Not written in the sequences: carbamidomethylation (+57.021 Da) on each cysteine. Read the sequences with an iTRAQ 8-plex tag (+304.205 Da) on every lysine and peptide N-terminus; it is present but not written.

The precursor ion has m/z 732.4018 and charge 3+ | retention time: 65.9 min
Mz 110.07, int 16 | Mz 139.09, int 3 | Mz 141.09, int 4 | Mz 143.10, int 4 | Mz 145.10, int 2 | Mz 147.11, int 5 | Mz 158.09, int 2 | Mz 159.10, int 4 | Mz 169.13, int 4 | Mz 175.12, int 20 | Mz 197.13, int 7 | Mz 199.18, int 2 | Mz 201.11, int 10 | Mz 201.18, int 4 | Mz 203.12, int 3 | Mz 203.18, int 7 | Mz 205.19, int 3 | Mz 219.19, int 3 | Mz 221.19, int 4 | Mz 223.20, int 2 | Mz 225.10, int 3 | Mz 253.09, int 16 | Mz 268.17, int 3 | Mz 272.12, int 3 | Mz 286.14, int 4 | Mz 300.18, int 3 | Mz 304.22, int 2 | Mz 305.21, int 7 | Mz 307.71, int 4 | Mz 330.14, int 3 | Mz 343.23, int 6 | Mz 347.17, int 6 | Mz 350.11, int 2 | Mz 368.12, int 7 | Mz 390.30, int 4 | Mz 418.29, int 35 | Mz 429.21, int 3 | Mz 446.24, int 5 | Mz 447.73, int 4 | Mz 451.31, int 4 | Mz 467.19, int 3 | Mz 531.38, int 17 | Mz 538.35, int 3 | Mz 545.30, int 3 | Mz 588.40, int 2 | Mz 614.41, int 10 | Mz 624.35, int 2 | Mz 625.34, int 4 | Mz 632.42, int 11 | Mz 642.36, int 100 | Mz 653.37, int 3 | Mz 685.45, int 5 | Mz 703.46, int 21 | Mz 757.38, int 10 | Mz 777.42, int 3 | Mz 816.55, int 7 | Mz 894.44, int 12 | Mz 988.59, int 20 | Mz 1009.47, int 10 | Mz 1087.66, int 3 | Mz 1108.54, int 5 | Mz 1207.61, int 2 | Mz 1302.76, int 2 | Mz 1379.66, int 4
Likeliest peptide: LITAIGDVVN(deam)HDPVVGDR
Conf.: very high
Also possible: none close
Elemental formula: C89[13C]7H159N26[15N]O31 | Calculated mass: 2194.1901 Da | Error: -2.9 ppm | Bonds covered: 15 of 17 | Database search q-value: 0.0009
Fragment assignments:
| m/z | ion |
|---|---|
| 175.12 | y1+ |
| 347.17 | y3+ |
| 446.24 | y4+ |
| 545.30 | y5+ |
| 642.36 | y6+ |
| 757.38 | y7+ |
| 894.44 | y8+ |
| 447.73 | y8++ |
| 1009.47 | y9+ |
| 1108.54 | y10+ |
| 1207.61 | y11+ |
| 1379.66 | y13+ |
| 418.29 | b1+ |
| 531.38 | b2+ |
| 632.42 | b3+ |
| 703.46 | b4+ |
| 816.55 | b5+ |
| 988.59 | b7+ |
| 1087.66 | b8+ |
| 777.42 | b12++ |
| 158.09 | y1-NH3+ |
| 330.14 | y3-NH3+ |
| 429.21 | y4-NH3+ |
| 624.35 | y6-H2O+ |
| 625.34 | y6-NH3+ |
| 614.41 | b3-H2O+ |
| 685.45 | b4-H2O+ |
| 390.30 | a1+ |
| 169.13 | internal-PV-CO |
| 197.13 | internal-PV |
| 225.10 | internal-N(deam)H-CO |
| 253.09 | internal-N(deam)H |
| 272.12 | internal-GDV |
| 286.14 | internal-IGD |
| 368.12 | internal-N(deam)HD |
| 467.19 | internal-VN(deam)HD |
| 110.07 | imm H |

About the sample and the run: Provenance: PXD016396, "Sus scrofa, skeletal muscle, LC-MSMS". The analysed material came from Sus scrofa domesticus. The protease used was trypsin. Peptides were fragmented with HCD and the spectra were recorded on Orbitrap Fusion.